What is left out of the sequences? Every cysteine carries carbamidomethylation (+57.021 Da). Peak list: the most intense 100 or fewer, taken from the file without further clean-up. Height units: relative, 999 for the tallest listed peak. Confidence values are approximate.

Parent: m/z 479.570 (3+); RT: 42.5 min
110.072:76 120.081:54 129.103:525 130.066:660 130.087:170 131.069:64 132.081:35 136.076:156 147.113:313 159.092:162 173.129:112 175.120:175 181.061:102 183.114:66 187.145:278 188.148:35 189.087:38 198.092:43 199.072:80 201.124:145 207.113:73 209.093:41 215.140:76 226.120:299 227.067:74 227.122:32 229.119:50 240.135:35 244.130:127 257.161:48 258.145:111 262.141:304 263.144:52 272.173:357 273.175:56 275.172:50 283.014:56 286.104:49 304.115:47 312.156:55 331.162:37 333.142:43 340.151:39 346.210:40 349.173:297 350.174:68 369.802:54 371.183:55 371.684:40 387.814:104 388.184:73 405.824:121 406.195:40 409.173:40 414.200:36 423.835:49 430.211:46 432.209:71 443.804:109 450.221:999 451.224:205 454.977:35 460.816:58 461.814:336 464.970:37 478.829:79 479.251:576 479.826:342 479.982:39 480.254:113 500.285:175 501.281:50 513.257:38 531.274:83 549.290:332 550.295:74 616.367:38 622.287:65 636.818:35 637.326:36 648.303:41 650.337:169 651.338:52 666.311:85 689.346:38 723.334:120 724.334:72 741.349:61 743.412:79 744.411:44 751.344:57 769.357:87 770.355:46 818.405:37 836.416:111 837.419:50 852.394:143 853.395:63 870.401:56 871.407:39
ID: EDLDKWTVTSDK (prob. 0.99)
Molecular formula: C62H97N15O24; From protein: Complex I intermediate-associated protein 30, mitochondrial (NDUFAF1, Q9Y375); Residues: 131-142; Precursor neutral mass: 1435.688 Da
Identified fragments: y1-H2O (129.103); y1-NH3 (130.087); y1 (147.113); immonium W (159.092); b2-H2O (227.067); y2-H2O (244.130); y2 (262.141); y2 isotope (263.144); internal TSD-H2O (286.104); internal TSD (304.115); y3-H2O (331.162); b3-H2O (340.151); y3 (349.173); y3 isotope (350.174); internal DKW (430.211); y4-H2O (432.209); y4 (450.221); y4 isotope (451.224); y5-H2O (531.274); y5 (549.290); y5 isotope (550.295); y6 (650.337); y6 isotope (651.338); b6-H2O (769.357); b6-H2O isotope (770.355); y7-H2O (818.405); y7 (836.416); y7 isotope (837.419); b7-H2O (870.401); b7-H2O isotope (871.407)

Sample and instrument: Species sampled: Homo sapiens. The digesting enzyme was trypsin. Note that fragmentation was by HCD.